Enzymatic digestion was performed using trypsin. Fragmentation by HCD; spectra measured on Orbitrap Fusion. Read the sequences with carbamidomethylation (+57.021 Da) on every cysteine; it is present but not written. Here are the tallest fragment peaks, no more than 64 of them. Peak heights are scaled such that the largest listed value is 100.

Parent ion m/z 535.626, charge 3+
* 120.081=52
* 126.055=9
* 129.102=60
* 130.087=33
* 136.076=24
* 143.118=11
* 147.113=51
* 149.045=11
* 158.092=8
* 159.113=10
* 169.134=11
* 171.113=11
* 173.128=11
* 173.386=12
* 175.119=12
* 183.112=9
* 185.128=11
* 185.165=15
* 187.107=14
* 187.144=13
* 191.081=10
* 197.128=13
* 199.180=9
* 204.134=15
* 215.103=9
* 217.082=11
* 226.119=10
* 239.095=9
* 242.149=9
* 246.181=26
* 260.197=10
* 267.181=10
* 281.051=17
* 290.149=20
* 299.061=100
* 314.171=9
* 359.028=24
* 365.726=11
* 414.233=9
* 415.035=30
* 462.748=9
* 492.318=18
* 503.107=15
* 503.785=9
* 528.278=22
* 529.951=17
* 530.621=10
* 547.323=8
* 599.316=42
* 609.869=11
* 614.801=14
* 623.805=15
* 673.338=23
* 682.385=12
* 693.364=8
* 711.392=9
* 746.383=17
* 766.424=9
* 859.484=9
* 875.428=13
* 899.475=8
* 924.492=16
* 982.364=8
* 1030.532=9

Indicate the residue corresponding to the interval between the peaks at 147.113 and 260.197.
The step is 113.084; leucine or isoleucine (L/I) has residue mass 113.084 and matches it.

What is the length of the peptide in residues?
Peptide length = 13 residues.

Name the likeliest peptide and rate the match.
RLEEAFENKEVLK - 99%

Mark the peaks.
immonium F (120.081); y1-H2O (129.102); y1-NH3 (130.087); y1 (147.113); y2 (260.197); y6++ (365.726); y8++ (503.785); b4 (528.278); precursor-NH3+++ (529.951); b5 (599.316); b10-H2O++ (614.801); b10++ (623.805); b11++ (673.338); b6 (746.383); y7 (859.484); b7 (875.428)